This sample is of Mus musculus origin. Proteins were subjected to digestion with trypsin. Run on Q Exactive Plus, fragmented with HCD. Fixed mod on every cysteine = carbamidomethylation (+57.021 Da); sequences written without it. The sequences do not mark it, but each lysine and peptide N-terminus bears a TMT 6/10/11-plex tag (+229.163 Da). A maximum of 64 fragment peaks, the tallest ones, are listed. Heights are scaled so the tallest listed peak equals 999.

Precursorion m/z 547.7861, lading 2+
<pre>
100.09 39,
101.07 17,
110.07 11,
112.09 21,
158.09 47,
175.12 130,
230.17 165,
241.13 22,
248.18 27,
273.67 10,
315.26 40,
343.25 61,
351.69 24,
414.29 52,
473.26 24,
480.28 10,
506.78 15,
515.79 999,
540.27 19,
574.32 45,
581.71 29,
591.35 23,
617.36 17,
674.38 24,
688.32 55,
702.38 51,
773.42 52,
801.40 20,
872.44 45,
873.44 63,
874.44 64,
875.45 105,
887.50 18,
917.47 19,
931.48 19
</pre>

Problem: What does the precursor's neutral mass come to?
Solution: Multiplying (m/z − 1.00728) by 2 gives a neutral mass of 1093.558 Da.

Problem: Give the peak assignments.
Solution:
101.07,Imm-Q
112.09,Imm-R-NH3
158.09,y1-NH3
175.12,y1
230.17,tag ion
315.26,a1
343.25,b1
414.29,b2
515.79,precursor-CH4SO²⁺
574.32,b3
674.38,a4
688.32,y6-CH4SO
702.38,b4
773.42,b5

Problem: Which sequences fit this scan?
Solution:
* LACQAM[Oxidation]R (99%)

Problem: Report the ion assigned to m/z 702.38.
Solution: m/z: 702.38 | Ion: b4 | Description: the first 4 residues (LACQ), charge 1+

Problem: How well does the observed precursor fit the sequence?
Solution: Compared with the calculated m/z (547.7860), the error amounts to +0.1 ppm.